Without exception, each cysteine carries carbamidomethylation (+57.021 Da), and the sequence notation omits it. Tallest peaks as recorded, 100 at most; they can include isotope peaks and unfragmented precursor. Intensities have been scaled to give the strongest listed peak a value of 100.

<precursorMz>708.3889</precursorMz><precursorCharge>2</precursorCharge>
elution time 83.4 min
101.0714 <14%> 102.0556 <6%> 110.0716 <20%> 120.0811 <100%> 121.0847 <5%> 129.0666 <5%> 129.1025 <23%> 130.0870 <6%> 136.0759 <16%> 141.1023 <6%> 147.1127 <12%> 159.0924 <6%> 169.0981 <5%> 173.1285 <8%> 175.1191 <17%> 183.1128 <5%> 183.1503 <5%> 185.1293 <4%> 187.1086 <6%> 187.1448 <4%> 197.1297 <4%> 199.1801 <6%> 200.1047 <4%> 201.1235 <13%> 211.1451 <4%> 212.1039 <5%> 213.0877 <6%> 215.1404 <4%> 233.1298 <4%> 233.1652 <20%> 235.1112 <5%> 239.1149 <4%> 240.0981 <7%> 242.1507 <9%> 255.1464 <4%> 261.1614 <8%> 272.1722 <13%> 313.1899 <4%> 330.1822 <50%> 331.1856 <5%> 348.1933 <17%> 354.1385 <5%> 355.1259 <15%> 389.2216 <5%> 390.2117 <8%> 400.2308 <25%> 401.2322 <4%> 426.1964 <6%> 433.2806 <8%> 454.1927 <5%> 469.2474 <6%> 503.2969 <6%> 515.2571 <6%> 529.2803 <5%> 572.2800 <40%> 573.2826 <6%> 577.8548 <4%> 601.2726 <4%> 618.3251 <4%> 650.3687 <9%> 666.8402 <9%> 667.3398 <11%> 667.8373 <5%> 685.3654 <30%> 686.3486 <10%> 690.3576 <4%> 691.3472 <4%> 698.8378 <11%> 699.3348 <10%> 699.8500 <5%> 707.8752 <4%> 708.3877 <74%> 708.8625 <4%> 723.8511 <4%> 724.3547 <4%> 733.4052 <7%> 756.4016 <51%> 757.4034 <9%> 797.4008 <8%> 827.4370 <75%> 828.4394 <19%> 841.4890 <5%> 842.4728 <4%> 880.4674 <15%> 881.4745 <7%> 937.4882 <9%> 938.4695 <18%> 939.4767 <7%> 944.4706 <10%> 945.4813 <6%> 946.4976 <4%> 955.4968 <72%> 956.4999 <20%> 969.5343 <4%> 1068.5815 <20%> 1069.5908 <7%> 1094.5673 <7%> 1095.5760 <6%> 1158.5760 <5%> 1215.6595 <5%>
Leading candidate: LSFIQAALGDQPR (very strong, 99%)
Mods: none; Formula: C63H102N18O19; Mass error: +4.5 ppm; Source protein: U5 small nuclear ribonucleoprotein 200 kDa helicase (SNRNP200, O75643); Residues: 117-129; Taxon: Homo sapiens; Residues the ladder does not order: L1-S2
Interpreted peaks: imm(Q) at 101.0714 | imm(F) at 120.0811 | imm(F) 13C at 121.0847 | a2 at 173.1285 | y1 at 175.1191 | b2-H2O at 183.1128 | AL internal at 185.1293 | QA internal at 200.1047 | b2 at 201.1235 | FI-CO internal at 233.1652 | IQ internal at 242.1507 | y2-NH3 at 255.1464 | FI internal at 261.1614 | y2 at 272.1722 | IQA internal at 313.1899 | b3-H2O at 330.1822 | b3-H2O 13C at 331.1856 | b3 at 348.1933 | FIQ internal at 389.2216 | y3 at 400.2308 | y3 13C at 401.2322 | y9-H2O^2 at 469.2474 | y4 at 515.2571 | y5 at 572.2800 | y5 13C at 573.2826 | y6 at 685.3654 | parent^2 at 708.3877 | y7 at 756.4016 | y7 13C at 757.4034 | y8 at 827.4370 | y8 13C at 828.4394 | y9-H2O at 937.4882 | y9-NH3 at 938.4695 | y9-NH3 13C at 939.4767 | y9 at 955.4968 | y9 13C at 956.4999 | y10 at 1068.5815 | y10 13C at 1069.5908 | y11 at 1215.6595

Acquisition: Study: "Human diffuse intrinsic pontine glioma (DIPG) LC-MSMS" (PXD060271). In terms of species, the sample is from Homo sapiens. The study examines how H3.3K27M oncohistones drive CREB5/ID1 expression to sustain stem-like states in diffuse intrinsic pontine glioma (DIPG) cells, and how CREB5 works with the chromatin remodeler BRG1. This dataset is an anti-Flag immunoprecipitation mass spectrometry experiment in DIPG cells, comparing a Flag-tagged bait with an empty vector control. Recorded for this sample: material: cells; extract: anti-Flag immunoprecipitation. Cleavage enzyme: trypsin. Instrument: Q Exactive HF; fragmentation: HCD.